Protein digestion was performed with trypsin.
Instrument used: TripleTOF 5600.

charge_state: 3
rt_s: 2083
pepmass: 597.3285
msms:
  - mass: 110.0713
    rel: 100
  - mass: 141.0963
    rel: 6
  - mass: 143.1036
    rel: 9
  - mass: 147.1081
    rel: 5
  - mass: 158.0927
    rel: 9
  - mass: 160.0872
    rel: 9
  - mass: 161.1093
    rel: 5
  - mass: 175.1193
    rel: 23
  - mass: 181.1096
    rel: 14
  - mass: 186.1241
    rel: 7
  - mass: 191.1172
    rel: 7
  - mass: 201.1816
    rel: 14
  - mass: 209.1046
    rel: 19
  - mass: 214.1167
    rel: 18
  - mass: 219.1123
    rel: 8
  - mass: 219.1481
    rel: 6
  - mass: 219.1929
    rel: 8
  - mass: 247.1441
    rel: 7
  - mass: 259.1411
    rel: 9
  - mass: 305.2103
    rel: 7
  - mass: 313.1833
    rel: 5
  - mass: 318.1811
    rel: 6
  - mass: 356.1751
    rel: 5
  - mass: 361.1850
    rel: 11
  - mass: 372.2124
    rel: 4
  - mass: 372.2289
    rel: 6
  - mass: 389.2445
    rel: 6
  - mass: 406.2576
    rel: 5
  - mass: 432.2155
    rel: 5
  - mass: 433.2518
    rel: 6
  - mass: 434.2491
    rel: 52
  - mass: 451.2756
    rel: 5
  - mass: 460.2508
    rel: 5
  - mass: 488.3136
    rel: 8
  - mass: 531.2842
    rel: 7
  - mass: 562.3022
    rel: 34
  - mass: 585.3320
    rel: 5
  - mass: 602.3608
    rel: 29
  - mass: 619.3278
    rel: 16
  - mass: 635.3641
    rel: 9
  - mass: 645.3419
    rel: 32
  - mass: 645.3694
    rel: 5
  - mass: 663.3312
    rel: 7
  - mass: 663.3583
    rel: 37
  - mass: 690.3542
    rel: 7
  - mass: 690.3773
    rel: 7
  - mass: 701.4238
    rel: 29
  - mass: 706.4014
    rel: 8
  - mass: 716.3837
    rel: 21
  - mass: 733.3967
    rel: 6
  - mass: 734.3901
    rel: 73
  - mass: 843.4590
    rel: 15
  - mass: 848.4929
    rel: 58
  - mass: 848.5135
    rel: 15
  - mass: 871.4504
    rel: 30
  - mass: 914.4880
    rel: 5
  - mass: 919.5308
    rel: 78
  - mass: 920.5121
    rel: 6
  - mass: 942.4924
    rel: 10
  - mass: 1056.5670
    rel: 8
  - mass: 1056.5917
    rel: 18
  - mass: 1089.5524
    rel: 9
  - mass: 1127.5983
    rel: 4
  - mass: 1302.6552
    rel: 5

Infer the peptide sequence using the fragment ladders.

For precursor m/z 597.3285 and charge 3+: neutral mass 1788.964 Da.

Here is the y series, read from the C-terminus and starting from water plus a proton (19.018):
y1 175.1193: +156.1015 = R
y3 389.2445: +214.1252 = a gap (could be L/I + T, in either order)
y4 488.3136: +99.0691 = V
y5 602.3608: +114.0472 = N
y6 701.4238: +99.0630 = V
y7 848.4929: +147.0691 = F
y8 919.5308: +71.0379 = A
y9 1056.5917: +137.0609 = H
Intact peptide (MH+) less the final y ion: 733.38 = an unread stretch

b ladder, read from the N-terminal end, beginning with a proton (1.007):
b1 434.2491: +433.2418 = E with the terminal +304.21
b2 562.3022: +128.0531 = Q
b3 663.3583: +101.0561 = T
b4 734.3901: +71.0318 = A
b5 871.4504: +137.0603 = H
b6 942.4924: +71.0420 = A
b7 1089.5524: +147.0600 = F
b9 1302.6552: +213.1028 = a gap (could be G + R, or N + V, in either order)

From these steps alone: [iTRAQ8plex]-EQTAHAFVNV<214.1252>R.

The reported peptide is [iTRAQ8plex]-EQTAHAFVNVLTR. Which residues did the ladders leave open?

- LT: calculated 214.132, observed 214.1252
Whole peptide: calculated 1788.979 Da, measured 1788.964.

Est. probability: 0.99
Marked peaks: 175.1193 is y1 +R, 389.2445 is y3 +LT, 488.3136 is y4 +V, 602.3608 is y5 +N, 701.4238 is y6 +V, 848.4929 is y7 +F, 919.5308 is y8 +A, 1056.5917 is y9 +H, 434.2491 is b1 +[iTRAQ8plex]-E, 562.3022 is b2 +Q, 663.3583 is b3 +T, 734.3901 is b4 +A, 871.4504 is b5 +H, 942.4924 is b6 +A, 1089.5524 is b7 +F, 1302.6552 is b9 +VN, 158.0927 is y1-NH3, 259.1411 is y2-NH3, 372.2289 is y3-NH3, 186.1241 is y3-H2O++, 585.3320 is y5-NH3, 645.3419 is b3-H2O, 716.3837 is b4-H2O, 406.2576 is a1, 635.3641 is a3, 706.4014 is a4, 843.4590 is a5, 914.4880 is a6, 191.1172 is AF-CO internal, 214.1167 is VN internal, 219.1123 is AF internal, 219.1481 is FV-CO internal, 247.1441 is FV internal, 313.1833 is VNV internal, 318.1811 is AFV internal, 361.1850 is FVN internal, 460.2508 is FVNV internal, 110.0713 is H immonium, 305.2103 is cleaved tag